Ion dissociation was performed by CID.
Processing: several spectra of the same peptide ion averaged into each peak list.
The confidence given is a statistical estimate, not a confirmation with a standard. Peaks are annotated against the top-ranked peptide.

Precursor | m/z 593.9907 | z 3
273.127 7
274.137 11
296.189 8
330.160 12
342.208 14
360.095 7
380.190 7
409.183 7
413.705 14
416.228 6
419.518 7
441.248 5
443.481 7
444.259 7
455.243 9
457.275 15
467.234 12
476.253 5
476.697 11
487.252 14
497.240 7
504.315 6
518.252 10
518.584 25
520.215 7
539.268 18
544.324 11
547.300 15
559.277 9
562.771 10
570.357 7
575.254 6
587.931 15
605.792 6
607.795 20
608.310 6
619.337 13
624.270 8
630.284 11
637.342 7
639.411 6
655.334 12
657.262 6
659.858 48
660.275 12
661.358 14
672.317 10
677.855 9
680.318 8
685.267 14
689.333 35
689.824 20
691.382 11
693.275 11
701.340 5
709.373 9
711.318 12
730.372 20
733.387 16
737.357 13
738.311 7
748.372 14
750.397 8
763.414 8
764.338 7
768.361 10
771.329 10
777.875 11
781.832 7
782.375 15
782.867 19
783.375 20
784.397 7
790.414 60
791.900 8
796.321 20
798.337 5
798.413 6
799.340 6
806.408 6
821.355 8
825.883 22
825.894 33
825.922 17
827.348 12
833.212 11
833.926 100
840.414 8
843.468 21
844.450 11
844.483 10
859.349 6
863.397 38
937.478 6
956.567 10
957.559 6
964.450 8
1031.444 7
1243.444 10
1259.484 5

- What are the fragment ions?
  m/z 457.275: y4
m/z 570.357: y5
m/z 730.372: y6
m/z 843.468: y7
m/z 956.567: y8
m/z 547.300: y9^2
m/z 659.858: y11^2
m/z 733.387: y12^2
m/z 790.414: y14^2
m/z 833.926: y15^2
m/z 559.277: b6
m/z 937.478: b9
m/z 605.792: b11^2
m/z 342.208: y3-18
m/z 413.705: y7-17^2
m/z 806.408: b8-18
m/z 476.253: internal-PQHI
m/z 844.483: y7 13C
m/z 957.559: y8 13C

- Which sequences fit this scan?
  LSGGFPQHILC[Carbamidomethyl]LPNVK, probability 99%

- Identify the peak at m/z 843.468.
  Peak at m/z 843.468, assigned y7: the last 7 residues (LCLPNVK), charge 1+.